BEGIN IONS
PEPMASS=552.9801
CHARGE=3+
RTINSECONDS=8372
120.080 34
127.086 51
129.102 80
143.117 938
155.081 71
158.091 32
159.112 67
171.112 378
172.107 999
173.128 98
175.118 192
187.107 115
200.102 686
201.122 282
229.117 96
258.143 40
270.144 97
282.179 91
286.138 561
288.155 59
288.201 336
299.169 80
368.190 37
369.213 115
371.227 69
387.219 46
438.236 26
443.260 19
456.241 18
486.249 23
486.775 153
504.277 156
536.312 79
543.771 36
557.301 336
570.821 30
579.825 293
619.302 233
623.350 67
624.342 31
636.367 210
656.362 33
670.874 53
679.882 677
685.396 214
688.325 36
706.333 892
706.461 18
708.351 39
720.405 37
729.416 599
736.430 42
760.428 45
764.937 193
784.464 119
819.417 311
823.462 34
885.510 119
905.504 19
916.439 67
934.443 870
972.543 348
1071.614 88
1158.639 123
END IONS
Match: (+57.02)-AAVSLSVSTVKPLGDR
Estimated probability: 0.75
Peak annotations: 172.107 a2; 143.117 int AV-CO; 200.102 b2; 679.882 y13(2+); 729.416 y14(2+); 286.138 int LGD; 171.112 int AV; 557.301 y5; 579.825 y11(2+); 201.122 int SL; 636.367 y12(2+); 764.937 y15(2+); 175.118 y1; 486.775 y9(2+); 1158.639 y11; 784.464 y7; 885.510 y8; 187.107 int VS; 173.128 int SL-CO; 270.144 int SLS-H2O; 1071.614 y10; 299.169 b3; 536.312 y10(2+); 371.227 int AVSL; 159.112 int VS-CO; 288.155 int SLS; 670.874 y13-H2O(2+); 387.219 int VSLS; 258.143 int AVS; 368.190 b4-H2O; 720.405 y14-H2O(2+); 158.091 y1-NH3; 570.821 y11-H2O(2+); 443.260 y8(2+)

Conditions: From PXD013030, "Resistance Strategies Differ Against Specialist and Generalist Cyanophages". Recorded for this sample: organism: Synechococcus; treatment: cyanophage infection. Digest: trypsin. The mass spectrometer used was Q Exactive, with HCD as the fragmentation method.